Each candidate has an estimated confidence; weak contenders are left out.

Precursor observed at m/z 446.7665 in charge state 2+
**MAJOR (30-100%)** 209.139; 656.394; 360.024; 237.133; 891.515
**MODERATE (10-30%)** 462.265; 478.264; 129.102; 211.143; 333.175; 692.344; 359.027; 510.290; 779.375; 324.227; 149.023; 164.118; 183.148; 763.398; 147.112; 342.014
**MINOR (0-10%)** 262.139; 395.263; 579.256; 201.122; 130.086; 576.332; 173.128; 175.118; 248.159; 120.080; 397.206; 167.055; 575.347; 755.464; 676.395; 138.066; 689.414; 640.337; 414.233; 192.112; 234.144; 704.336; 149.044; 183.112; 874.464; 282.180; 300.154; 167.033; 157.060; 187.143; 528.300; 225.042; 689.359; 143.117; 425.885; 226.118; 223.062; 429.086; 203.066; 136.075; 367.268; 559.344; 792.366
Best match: HVPIIADK 0.99
PTMs: none
Chemical formula: C41H69N11O11
Calculated mass: 891.5178 Da
Matched intensity: 45%
Bond coverage: 6 of 7
Ion assignments:
m/z 129.102: y1-H2O
m/z 130.086: y1-NH3
m/z 147.112: y1
m/z 209.139: a2
m/z 237.133: b2
m/z 262.139: y2
m/z 300.154: int(IAD)
m/z 324.227: int(PII)
m/z 333.175: y3
m/z 395.263: int(PIIA)
m/z 510.290: int(PIIAD)
m/z 559.344: y5
m/z 656.394: y6
m/z 755.464: y7

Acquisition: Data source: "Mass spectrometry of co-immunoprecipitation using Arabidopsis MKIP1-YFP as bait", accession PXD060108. Derived from Arabidopsis thaliana. Sample details: strain: Col-0; extract: anti-YFP co-immunoprecipitate. Enzymatic digestion was performed using trypsin. The experiment used Q Exactive as its mass spectrometer. The software merged each recognised isotope cluster into one peak at charge 1.